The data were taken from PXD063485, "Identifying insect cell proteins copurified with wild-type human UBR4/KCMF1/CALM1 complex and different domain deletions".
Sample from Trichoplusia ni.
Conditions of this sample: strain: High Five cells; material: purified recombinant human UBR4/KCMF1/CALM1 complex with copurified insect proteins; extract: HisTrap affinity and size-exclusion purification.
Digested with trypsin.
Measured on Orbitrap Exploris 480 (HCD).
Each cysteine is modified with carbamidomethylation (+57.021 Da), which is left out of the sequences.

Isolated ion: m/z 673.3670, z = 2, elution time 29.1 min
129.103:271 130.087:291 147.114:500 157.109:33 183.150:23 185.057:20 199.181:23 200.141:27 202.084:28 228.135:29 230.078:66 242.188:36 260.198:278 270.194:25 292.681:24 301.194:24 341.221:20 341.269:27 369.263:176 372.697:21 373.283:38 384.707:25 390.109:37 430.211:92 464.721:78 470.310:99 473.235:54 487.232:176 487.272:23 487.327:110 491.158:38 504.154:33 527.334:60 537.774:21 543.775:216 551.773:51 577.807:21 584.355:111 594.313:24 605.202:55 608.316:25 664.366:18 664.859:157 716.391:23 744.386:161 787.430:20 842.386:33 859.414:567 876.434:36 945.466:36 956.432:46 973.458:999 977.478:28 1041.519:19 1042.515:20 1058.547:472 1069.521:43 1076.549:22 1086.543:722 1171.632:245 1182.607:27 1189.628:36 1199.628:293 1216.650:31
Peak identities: 147.114: y1 | 260.198: y2 | 373.283: y3 | 487.327: y4 | 876.434: y8 | 977.478: y9 | 1076.549: y10 | 1189.628: y11 | 270.194: b2 | 369.263: b3 | 470.310: b4 | 527.334: b5 | 584.355: b6 | 292.681: b6 2+ | 744.386: b7 | 372.697: b7 2+ | 859.414: b8 | 430.211: b8 2+ | 973.458: b9 | 487.232: b9 2+ | 1086.543: b10 | 543.775: b10 2+ | 1199.628: b11 | 129.103: y1-H2O | 130.087: y1-NH3 | 242.188: y2-H2O | 842.386: b8-NH3 | 956.432: b9-NH3 | 1069.521: b10-NH3 | 1182.607: b11-NH3 | 341.269: a3 | 716.391: a7 | 945.466: a9 | 1058.547: a10 | 1171.632: a11 | 664.366: precursor-H2O 2+ | 664.859: precursor-NH3 2+ | 200.141: int NL-CO | 202.084: int DN-CO | 228.135: int NL | 230.078: int DN | 341.221: int NLI | 390.109: int CDN
Peptide: RIVTGGCDNLIK 0.99
Matched intensity: 91%; Backbone bonds with an ion: 11 of 11